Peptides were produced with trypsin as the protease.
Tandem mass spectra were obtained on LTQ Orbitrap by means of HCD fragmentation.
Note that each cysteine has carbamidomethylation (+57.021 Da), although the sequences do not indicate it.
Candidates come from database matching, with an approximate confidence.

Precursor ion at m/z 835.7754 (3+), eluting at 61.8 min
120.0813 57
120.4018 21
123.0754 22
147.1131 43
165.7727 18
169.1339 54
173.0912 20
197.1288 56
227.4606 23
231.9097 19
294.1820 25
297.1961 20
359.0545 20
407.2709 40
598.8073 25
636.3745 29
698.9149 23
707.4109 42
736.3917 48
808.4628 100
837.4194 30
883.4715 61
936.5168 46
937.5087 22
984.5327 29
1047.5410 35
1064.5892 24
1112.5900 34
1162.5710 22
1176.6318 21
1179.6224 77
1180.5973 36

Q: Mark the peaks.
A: y1 147.1131, y3 407.2709, y5 636.3745, y6 707.4109, y7 808.4628, y8 936.5168, y9 1064.5892, y10 1179.6224, b2 197.1288, b3 294.1820, b7 736.3917, b8 883.4715, b9 984.5327, b10 1112.5900, y9-17 1047.5410, y10-17 1162.5710, a2 169.1339, int TA 173.0912, imm. F 120.0813

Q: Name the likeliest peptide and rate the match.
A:
1. VPPSINQFTQTLDQQTATQLFK 99%

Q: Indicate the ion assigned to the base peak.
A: mz=808.4628; ion=y7; description=the last 7 residues (TATQLFK), charge 1+

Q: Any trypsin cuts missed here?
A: No missed sites.

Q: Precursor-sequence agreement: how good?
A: m/z (calc) = 835.7710; error = +5.3 ppm.

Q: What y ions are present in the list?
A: y1, y3, y5, y6, y7, y8, y9 and y10.